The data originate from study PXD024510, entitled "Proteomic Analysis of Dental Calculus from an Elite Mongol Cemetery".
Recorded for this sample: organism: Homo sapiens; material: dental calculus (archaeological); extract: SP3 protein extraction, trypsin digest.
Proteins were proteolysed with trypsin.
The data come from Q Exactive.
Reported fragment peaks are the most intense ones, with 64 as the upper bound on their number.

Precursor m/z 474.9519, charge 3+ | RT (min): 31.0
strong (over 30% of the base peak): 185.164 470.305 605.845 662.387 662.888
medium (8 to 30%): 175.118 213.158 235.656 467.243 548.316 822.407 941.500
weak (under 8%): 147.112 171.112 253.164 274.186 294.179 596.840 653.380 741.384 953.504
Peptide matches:
  VLLRPSGTEPVVR - 0.99
Monoisotopic mass: 1421.8354 Da
Precursor mass error: -1.1 ppm
Cleavages seen: 6 of 12
Observed mass: 1421.834 Da
Residues the ladder does not order: L3-R4, P5-E9, P10-V11
Marked peaks: 175.12 is y1; 185.16 is a2; 213.16 is b2; 235.66 is y4(2+); 274.19 is y2; 470.31 is y4; 596.84 is y11-H2O(2+); 605.85 is y11(2+); 653.38 is y12-H2O(2+); 662.39 is y12(2+); 662.89 is y12(2+) isotope; 941.50 is y9